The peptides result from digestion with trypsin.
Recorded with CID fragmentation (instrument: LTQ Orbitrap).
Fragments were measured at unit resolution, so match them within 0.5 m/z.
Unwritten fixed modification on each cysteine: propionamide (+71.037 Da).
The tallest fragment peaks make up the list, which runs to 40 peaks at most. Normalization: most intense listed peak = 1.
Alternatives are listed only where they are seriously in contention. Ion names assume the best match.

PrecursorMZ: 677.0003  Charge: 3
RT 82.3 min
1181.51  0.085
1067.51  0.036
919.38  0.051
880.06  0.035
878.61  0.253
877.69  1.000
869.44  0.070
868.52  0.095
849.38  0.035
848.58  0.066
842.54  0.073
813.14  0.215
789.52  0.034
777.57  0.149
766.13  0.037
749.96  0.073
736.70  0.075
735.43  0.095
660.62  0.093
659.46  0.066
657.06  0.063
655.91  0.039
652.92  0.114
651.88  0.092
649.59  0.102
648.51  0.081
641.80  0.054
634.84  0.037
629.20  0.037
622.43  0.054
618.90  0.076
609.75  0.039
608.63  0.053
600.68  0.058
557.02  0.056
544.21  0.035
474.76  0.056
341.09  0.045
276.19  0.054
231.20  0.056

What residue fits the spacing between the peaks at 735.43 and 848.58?
Difference 113.15, in line with leucine or isoleucine (L/I) (residue mass 113.08).

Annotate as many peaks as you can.
y15++ = 877.69; y14++ = 813.14; y13++ = 777.57; y6 = 735.43; y15-H2O++ = 868.52; b10 = 1181.51; y5 = 648.51; y7 = 848.58; b2 = 276.19; y11++ = 655.91; y7 iso1 = 849.38

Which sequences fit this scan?
FKEANEAYEVLSDETKR
Certainty: 99%
Next best: none in contention

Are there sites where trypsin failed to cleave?
2 found, after K2 and K16.

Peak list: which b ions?
b2 and b10.

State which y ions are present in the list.
y5, y6, y7, y11, y13, y14 and y15.

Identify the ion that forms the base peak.
Ion y15++ is the peak at m/z 877.69: the last 15 residues (EANEAYEVLSDETKR), charge 2+.